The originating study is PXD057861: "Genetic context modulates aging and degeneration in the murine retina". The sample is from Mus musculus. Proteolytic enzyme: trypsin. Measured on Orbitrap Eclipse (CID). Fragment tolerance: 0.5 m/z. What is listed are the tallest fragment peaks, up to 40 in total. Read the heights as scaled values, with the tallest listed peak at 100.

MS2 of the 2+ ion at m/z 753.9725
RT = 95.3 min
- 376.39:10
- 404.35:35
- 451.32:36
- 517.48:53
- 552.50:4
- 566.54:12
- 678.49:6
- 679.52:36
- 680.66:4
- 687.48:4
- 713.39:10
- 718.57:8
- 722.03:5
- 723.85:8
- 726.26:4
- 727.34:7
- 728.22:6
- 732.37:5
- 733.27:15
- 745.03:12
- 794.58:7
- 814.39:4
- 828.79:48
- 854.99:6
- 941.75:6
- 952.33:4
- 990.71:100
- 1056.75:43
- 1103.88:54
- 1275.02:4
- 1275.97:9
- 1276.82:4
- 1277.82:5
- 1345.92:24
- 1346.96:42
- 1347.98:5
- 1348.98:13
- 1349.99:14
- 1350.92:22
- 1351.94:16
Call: (tmtpro)-VLPVDLDK(tmtpro)
Assignment confidence: 0.99
Modifications: a TMTpro tag on the N-terminus and a TMTpro tag on K8
Calculated mass: 1505.9314 Da
Intensity explained: 65%
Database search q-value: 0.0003
Protein match: Oxygen-regulated protein 1 (Rp1, P56716)
Taxon: Mus musculus
Measured neutral mass: 1505.930 Da
Ions assigned:
| m/z | ion |
|---|---|
| 376.39 | a1+ |
| 404.35 | b1+ |
| 451.32 | y1+ |
| 517.48 | b2+ |
| 552.50 | y7++ |
| 566.54 | y2+ |
| 679.52 | y3+ |
| 680.66 | y3+ iso1 |
| 745.03 | precursor-H2O++ |
| 794.58 | y4+ |
| 828.79 | b5+ |
| 941.75 | b6+ |
| 990.71 | y6+ |
| 1056.75 | b7+ |
| 1103.88 | y7+ |